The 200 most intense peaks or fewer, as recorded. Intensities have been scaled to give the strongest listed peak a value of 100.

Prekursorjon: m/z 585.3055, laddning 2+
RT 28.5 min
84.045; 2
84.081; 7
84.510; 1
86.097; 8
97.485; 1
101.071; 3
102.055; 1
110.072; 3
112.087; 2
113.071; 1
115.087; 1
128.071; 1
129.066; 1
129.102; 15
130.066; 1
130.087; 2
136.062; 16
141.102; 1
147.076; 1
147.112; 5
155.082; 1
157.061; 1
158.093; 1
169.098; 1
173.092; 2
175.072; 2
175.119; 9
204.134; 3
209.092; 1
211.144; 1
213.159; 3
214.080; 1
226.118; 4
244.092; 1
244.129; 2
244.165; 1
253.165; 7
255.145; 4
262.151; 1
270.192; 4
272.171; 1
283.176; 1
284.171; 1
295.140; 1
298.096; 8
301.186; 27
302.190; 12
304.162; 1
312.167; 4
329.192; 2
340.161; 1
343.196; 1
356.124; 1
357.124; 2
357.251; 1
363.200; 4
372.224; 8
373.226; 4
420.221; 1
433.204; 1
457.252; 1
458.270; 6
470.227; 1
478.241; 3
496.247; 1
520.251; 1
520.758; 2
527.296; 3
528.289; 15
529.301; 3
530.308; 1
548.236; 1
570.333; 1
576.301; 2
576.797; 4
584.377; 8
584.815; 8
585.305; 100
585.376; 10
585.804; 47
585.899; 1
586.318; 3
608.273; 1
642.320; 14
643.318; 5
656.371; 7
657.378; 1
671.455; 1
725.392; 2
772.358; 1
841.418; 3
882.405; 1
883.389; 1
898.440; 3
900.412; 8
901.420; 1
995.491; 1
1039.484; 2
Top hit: IRQEDAQGPR
Confidence in the match: almost certain
Elemental formula: C47H80N18O17
Monoisotopic mass: 1168.5949 Da
Matched intensity: 54%
Bond coverage: 8 of 9
Taxon: Macaca mulatta
Stretches of unproven order: I1-R2
Matched peaks:
| m/z | ion |
|---|---|
| 175.119 | y1 |
| 272.171 | y2 |
| 329.192 | y3 |
| 457.252 | y4 |
| 528.289 | y5 |
| 772.358 | y7 |
| 900.412 | y8 |
| 270.192 | b2 |
| 527.296 | b4 |
| 642.320 | b5 |
| 841.418 | b7 |
| 898.440 | b8 |
| 995.491 | b9 |
| 158.093 | y1-NH3 |
| 255.145 | y2-NH3 |
| 312.167 | y3-NH3 |
| 882.405 | y8-H2O |
| 883.389 | y8-NH3 |
| 1039.484 | y9-NH3 |
| 520.251 | y9-NH3^2+ |
| 253.165 | b2-NH3 |
| 576.301 | p-H2O^2+ |
| 585.305 | p^2+ |
| 84.045 | imm(E-H2O) |
| 86.097 | imm(L/I) |
| 101.071 | imm(Q) |
| 102.055 | imm(E) |
| 112.087 | imm(R-NH3) |
| 585.804 | p^2+ iso1 |
| 643.318 | b5 iso1 |
| 901.420 | y8 iso1 |

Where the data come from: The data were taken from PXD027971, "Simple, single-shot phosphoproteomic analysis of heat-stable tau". Organisms in this study: Macaca mulatta and Rattus norvegicus. Recorded for this sample: material: dorsolateral prefrontal cortex; time: 25.3 years of age; age group: aged; extract: heat-stable fraction, total lysate (unenriched). Digested with trypsin. Spectrometer: Q Exactive.